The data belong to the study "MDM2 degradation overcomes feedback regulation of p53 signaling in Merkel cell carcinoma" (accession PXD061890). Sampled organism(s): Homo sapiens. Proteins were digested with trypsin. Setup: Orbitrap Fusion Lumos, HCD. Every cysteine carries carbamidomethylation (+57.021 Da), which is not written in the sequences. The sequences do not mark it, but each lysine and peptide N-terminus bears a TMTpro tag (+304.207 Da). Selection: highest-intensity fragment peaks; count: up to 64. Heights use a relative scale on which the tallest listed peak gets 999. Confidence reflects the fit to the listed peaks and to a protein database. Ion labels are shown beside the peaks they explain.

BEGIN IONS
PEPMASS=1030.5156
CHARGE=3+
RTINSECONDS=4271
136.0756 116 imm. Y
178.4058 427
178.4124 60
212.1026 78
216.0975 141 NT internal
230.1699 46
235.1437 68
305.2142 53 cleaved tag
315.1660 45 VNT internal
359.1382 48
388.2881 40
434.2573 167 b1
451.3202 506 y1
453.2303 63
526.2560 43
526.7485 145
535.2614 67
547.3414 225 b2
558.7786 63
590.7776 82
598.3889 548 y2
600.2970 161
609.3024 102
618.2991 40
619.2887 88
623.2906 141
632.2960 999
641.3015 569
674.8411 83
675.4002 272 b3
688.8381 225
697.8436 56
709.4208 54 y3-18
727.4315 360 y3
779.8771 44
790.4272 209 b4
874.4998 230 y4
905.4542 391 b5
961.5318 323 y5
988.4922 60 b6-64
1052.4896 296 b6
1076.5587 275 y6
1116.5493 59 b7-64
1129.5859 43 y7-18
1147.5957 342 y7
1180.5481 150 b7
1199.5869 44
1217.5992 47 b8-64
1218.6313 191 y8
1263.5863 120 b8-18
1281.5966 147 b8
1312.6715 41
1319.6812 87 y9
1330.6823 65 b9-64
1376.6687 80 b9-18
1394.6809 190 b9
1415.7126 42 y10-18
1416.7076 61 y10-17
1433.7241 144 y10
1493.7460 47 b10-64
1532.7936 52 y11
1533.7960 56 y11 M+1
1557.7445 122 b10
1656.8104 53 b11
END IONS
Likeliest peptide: EIQDDM[+15.9949]QTLYVNTAADSFEFK [99%]
Error: +1.7 ppm; Matched intensity: 62%; Bonds covered: 20 of 20; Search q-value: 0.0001; Source protein: Structural maintenance of chromosomes flexible hinge domain-containing protein 1 (SMCHD1, A6NHR9); Taxon: Homo sapiens; Precursor neutral mass: 3088.525 Da